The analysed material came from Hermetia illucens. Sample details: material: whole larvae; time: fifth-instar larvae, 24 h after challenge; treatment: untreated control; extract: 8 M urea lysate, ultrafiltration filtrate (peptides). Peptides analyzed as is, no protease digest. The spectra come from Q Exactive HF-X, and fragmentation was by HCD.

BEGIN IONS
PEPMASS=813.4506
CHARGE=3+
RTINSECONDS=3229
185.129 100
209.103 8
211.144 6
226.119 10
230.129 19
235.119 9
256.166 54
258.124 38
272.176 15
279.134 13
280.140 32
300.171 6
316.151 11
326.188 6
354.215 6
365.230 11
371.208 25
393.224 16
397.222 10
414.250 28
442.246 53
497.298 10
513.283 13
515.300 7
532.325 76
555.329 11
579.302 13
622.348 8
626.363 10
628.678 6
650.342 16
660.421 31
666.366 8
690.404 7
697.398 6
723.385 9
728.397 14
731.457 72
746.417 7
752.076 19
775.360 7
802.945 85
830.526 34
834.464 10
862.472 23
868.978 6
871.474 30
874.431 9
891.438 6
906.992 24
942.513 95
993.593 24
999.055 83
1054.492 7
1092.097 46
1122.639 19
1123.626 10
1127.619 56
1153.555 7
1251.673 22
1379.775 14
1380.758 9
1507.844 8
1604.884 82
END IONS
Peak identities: 532.325 [y4], 660.421 [y5], 731.457 [y6], 830.526 [y7], 993.593 [y8], 497.298 [y8²⁺], 1122.639 [y9], 1251.673 [y10], 1379.775 [y11], 1507.844 [y12], 1604.884 [y13], 802.945 [y13²⁺], 871.474 [y14²⁺], 906.992 [y15²⁺], 942.513 [y16²⁺], 999.055 [y17²⁺], 1092.097 [y18²⁺], 728.397 [y18³⁺], 1127.619 [y19²⁺], 752.076 [y19³⁺], 185.129 [b2], 256.166 [b3], 442.246 [b4], 555.329 [b5], 626.363 [b6], 697.398 [b7], 834.464 [b8], 723.385 [b13²⁺], 515.300 [y4-NH3], 862.472 [y14-H2O²⁺], 650.342 [b12-NH3²⁺], 414.250 [a4], 209.103 [internal AH], 211.144 [internal PL], 226.119 [internal PQ], 230.129 [internal AW-CO], 235.119 [internal HP], 258.124 [internal AW], 272.176 [internal WI-CO], 280.140 [internal AAH], 300.171 [internal WI], 354.215 [internal PQK], 371.208 [internal LAW], 393.224 [internal IAAH], 775.360 [internal PQKEEY]
Sequence: ALAWIAAHPQKEEYVAKPLRF (secure, 99%)
Precursor error: +1.2 ppm
Matched intensity: 89%
From protein: Pupal cuticle protein Edg-78E (HERILL_LOCUS13156, A0A7R8V1D0)
Organism: Hermetia illucens
Measured neutral mass: 2437.330 Da
Order not shown by the fragments: A1-L2, P18-F21